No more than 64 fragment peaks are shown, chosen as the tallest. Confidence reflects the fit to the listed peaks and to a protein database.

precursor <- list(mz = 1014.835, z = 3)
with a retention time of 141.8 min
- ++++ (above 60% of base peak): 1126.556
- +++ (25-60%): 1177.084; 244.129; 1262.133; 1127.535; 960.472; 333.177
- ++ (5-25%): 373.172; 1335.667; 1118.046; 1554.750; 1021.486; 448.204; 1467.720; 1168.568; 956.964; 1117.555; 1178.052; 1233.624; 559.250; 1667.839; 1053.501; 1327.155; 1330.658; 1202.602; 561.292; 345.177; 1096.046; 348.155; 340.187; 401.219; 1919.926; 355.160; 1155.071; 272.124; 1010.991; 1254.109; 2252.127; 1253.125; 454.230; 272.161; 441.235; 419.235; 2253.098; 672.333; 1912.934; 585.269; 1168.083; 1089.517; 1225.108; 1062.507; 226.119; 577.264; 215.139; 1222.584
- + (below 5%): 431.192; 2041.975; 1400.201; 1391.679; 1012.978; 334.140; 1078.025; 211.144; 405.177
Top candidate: TAAEFGLTPIENMLSHQLERNEIDGEK
How sure: 99%
Lower-ranked matches: none close
Calculated mass: 3041.4764 Da | Intensity explained: 84% | Backbone bonds with an ion: 19 of 26 | Species: Caenorhabditis elegans | Neutral mass: 3041.483 Da
Assigned peaks: [(211.144, "int PI"), (215.139, "int LT"), (226.119, "b3-H2O"), (244.129, "b3"), (272.124, "int AAE"), (272.161, "int GLT"), (333.177, "y3"), (334.140, "int EFG"), (340.187, "int PIE"), (345.177, "a4"), (348.155, "int AEF"), (355.160, "b4-H2O"), (373.172, "b4"), (405.177, "int AEFG"), (441.235, "int TPIE"), (448.204, "y4"), (454.230, "int PIEN"), (559.250, "b6-H2O"), (561.292, "y5"), (577.264, "b6"), (585.269, "int PIENM"), (672.333, "b7-H2O"), (956.964, "y16^2"), (960.472, "y8"), (1012.978, "y17-NH3^2"), (1021.486, "y17^2"), (1078.025, "y18^2"), (1089.517, "y9"), (1117.555, "y19-H2O^2"), (1118.046, "y19-NH3^2"), (1126.556, "y19^2"), (1168.083, "b21-H2O^2"), (1168.568, "b21-NH3^2"), (1177.084, "b21^2"), (1202.602, "y10"), (1225.108, "y21-NH3^2"), (1233.624, "y21^2"), (1253.125, "y22-H2O^2"), (1262.133, "y22^2"), (1327.155, "y23-NH3^2"), (1330.658, "y11"), (1335.667, "y23^2"), (1391.679, "y24-NH3^2"), (1400.201, "y24^2"), (1467.720, "y12"), (1554.750, "y13"), (1667.839, "y14"), (1912.934, "y16"), (2041.975, "y17")]

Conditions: Organisms in this study: Caenorhabditis elegans and Homo sapiens. The digesting enzyme was trypsin. Acquisition details: instrument Q Exactive HF, fragmentation HCD.